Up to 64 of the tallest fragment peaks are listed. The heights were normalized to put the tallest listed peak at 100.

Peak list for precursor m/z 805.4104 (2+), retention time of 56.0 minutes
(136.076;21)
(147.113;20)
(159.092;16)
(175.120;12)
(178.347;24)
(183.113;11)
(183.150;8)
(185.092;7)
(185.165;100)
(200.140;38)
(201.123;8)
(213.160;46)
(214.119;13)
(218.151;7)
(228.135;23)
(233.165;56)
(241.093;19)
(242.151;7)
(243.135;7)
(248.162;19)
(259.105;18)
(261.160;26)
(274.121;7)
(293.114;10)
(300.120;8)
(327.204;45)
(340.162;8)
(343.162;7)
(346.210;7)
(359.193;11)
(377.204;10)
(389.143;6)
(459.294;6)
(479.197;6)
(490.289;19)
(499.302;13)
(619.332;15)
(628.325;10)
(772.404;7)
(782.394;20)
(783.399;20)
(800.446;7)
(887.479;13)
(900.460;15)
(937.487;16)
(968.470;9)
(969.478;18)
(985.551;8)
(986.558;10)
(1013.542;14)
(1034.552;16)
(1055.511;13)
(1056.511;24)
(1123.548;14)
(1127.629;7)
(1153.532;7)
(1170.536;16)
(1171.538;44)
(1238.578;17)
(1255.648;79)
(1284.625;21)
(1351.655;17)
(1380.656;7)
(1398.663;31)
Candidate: LVNLDSWYELETK
Posterior probability: 99%
Modified residues: none
Theoretical neutral mass: 1608.8035 Da
Share of listed intensity explained: 36%
Backbone bonds with an ion: 11 of 12
Fragment assignments: 147.113 (y1), 248.162 (y2), 377.204 (y3), 490.289 (y4), 619.332 (y5), 782.394 (y6), 968.470 (y7), 1055.511 (y8), 1170.536 (y9), 213.160 (b2), 327.204 (b3), 359.193 (y3-H2O), 185.165 (a2), 343.162 (internal NLD), 479.197 (internal WYE), 136.076 (imm. Y), 159.092 (imm. W), 783.399 (y6 iso1)

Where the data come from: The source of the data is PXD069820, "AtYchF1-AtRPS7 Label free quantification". Species sampled: Arabidopsis thaliana. Sample details: material: whole seedlings; time: 11 days old. The digesting enzyme was trypsin. Instrument: Orbitrap Fusion Lumos; fragmentation: HCD.